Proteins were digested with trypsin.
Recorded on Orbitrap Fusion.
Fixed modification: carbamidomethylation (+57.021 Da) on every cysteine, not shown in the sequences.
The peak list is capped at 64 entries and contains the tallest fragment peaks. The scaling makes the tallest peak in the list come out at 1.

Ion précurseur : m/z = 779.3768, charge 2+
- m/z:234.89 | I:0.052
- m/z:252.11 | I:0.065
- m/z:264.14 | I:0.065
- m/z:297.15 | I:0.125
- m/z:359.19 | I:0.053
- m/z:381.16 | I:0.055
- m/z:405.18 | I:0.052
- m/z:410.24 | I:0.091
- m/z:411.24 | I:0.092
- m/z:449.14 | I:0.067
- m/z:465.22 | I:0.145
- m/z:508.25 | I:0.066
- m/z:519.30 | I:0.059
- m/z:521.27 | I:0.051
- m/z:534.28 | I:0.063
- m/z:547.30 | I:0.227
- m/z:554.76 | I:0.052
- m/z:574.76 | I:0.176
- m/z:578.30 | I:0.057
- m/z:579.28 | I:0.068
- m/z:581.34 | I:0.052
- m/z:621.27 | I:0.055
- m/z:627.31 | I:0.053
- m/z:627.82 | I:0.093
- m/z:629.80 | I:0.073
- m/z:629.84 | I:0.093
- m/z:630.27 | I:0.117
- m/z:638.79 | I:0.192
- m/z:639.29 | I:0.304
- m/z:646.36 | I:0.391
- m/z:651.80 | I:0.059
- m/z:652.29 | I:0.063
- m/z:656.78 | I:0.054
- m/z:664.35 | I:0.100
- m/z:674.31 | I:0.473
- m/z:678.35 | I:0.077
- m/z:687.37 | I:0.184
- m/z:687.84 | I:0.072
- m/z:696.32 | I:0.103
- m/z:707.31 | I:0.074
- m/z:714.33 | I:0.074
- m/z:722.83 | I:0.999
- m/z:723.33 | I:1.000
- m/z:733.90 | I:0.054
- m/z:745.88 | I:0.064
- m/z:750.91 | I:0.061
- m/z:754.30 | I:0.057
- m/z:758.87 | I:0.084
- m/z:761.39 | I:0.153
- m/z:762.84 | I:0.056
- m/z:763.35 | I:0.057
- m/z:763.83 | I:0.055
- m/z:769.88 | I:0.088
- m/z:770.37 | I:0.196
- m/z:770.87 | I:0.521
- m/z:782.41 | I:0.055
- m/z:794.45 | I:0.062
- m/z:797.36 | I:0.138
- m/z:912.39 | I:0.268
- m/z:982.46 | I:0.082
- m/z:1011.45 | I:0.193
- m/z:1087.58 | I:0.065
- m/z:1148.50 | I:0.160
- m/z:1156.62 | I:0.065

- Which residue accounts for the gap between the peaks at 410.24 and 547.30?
  Gap: 137.06 | Match: histidine (H) | Residue mass: 137.06

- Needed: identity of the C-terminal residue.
  It is arginine (R).

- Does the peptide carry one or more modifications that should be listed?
  No modification to report.

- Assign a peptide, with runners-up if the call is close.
  LPAQHVDTGMGFER (almost certain, 99%)

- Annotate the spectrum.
  508.25 [y4]; 639.29 [y5]; 696.32 [y6]; 797.36 [y7]; 912.39 [y8]; 1011.45 [y9]; 1148.50 [y10]; 574.76 [y10++]; 638.79 [y11++]; 674.31 [y12++]; 722.83 [y13++]; 410.24 [b4]; 547.30 [b5]; 646.36 [b6]; 761.39 [b7]; 630.27 [y11-NH3++]; 714.33 [y13-NH3++]; 519.30 [a5]; 770.37 [p-H2O++]; 297.15 [internal PAQ]; 723.33 [y13++ isotope]

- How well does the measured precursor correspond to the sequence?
  Expected m/z 779.3776; deviation -1.0 ppm.

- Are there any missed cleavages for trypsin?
  No missed sites.

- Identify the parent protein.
  Alanine--tRNA ligase (alaS, A0A246G9M6, Flavobacterium columnare), residues 228 to 241 (other genes whose proteins hold it: 1).

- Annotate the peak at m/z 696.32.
  Ion y6 is the peak at m/z 696.32: the last 6 residues (GMGFER), charge 1+.